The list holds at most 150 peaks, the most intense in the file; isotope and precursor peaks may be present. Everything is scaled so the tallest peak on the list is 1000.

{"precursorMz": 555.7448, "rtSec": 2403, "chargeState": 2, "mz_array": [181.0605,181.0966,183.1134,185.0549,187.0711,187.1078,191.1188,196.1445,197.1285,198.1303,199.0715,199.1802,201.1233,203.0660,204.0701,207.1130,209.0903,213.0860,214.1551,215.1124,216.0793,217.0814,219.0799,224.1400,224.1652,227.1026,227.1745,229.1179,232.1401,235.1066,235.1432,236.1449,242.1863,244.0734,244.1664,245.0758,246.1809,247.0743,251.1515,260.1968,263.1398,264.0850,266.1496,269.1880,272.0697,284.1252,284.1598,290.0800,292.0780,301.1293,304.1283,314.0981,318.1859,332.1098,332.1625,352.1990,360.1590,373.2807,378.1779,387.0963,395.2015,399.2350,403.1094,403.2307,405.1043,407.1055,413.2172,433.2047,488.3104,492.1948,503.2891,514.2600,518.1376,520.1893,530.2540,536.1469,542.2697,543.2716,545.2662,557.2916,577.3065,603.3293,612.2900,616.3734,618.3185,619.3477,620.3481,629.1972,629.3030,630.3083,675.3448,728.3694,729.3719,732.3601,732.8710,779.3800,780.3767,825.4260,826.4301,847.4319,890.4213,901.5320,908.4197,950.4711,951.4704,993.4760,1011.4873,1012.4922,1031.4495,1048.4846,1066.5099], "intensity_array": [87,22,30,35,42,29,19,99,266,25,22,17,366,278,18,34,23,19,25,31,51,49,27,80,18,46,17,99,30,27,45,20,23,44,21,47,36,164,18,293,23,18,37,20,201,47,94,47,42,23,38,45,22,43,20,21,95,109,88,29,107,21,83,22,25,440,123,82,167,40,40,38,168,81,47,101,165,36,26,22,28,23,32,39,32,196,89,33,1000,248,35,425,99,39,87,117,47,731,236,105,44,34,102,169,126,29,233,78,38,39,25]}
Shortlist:
  SDEC[Carbamidomethyl]MDILK 99%
Monoisotopic mass: 1109.4733 Da
Precursor mass error: +1.6 ppm
Matched intensity: 15%
Backbone bonds with an ion: 6 of 8
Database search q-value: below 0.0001
Protein: Coiled-coil domain-containing protein 135 (LMXM_05_1020, E9AKK8)
Protein positions: 728-736
Observed mass: 1109.475 Da
Peak assignments:
260.20 → y_2
373.28 → y_3
488.31 → y_4
619.35 → y_5
779.38 → y_6
908.42 → y_7
203.07 → b_2
332.11 → b_3
242.19 → y_2-H2O
185.05 → b_2-H2O
314.10 → b_3-H2O
204.07 → b_2+i
620.35 → y_5+i
780.38 → y_6+i
Likely interfering peptide: VGEPVSFYGR/2 at m/z 555.78, with y_2 232.14, y_3 395.20, y_4 542.27, y_5 629.30, y_6 728.37, y_7 825.43, y_9 1011.49

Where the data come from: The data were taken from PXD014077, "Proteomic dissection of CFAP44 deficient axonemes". The sample analysed here came from Leishmania mexicana MHOM/GT/2001/U1103. Conditions of this sample: strain: MHOM/GT/2001/U1103 Cas9 T7; material: flagellar skeletons (axonemes) of promastigotes; genotype: parental (Cas9 T7); extract: detergent- and salt-insoluble flagellar skeleton fraction. The proteins underwent trypsin digestion. Data were collected with HCD fragmentation on Q Exactive.